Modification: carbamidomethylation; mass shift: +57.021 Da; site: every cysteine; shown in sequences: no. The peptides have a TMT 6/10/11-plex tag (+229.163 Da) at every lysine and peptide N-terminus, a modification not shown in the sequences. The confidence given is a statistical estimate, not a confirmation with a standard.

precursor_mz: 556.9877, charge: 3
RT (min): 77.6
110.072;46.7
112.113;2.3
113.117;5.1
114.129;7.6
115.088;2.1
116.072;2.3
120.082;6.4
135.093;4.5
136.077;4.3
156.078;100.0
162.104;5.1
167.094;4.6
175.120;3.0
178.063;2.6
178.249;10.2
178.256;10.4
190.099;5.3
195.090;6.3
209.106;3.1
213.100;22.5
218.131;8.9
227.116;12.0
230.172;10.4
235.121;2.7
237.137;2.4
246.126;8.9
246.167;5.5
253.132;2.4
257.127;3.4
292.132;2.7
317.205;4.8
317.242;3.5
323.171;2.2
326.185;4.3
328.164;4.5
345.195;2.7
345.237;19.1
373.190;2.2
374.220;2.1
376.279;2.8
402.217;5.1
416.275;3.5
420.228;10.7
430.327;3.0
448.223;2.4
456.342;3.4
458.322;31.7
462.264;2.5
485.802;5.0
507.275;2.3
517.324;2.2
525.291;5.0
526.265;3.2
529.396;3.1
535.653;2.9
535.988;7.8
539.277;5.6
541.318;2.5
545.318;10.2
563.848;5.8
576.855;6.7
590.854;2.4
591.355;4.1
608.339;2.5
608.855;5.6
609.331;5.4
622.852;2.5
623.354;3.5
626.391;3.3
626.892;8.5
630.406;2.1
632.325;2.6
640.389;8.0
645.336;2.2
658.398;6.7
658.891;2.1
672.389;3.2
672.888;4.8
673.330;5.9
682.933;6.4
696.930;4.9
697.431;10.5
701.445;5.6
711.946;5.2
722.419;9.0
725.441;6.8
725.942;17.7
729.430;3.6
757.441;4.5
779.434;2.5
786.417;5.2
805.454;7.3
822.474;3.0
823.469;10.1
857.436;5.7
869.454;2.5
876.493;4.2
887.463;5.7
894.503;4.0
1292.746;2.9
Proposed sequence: SVEIPRSM[+15.9949]VVLGH (90%) / SVEIP[+15.9949]RSMVVLGH (10%)
Too few site-determining ions to place the modification firmly.
Modifications: oxidation on M8
Theoretical neutral mass: 1667.9232 Da
Mass error: +10.8 ppm
Intensity explained: 36%
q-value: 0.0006
Protein: Bifunctional protein GlmU (glmU, B8FY55)
Protein's organism: Desulfitobacterium hafniense
Neutral mass: 1667.941 Da
Termini: one end was not made by the enzyme
Order taken from the database: P5-V9
Annotated peaks (first sequence):
Imm-H: 110.07
y(1)+: 156.08
y(2)-H2O+: 195.09
y(2)+: 213.10
intact tag: 230.17
b(1)+: 317.21
y(3)+: 326.19
b(2)+: 416.28
a(3)+: 517.32
precursor-CH4SO+++: 535.65
b(3)+: 545.32
b(9)++: 622.85
b(9)++ isotope: 623.35
a(4)+: 630.41
b(4)-H2O+: 640.39
b(4)+: 658.40
b(10)++: 672.39
b(10)++ isotope: 672.89
b(12)++: 757.44

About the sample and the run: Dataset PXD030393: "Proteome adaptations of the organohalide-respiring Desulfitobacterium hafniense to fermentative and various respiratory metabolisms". This one is from Desulfitobacterium hafniense DCB-2. Experimental condition: strain: DCB-2; material: cells; extract: OFF-Gel peptide fraction; fraction: 10. Protease: trypsin. Run on Orbitrap Fusion Lumos, fragmented with HCD.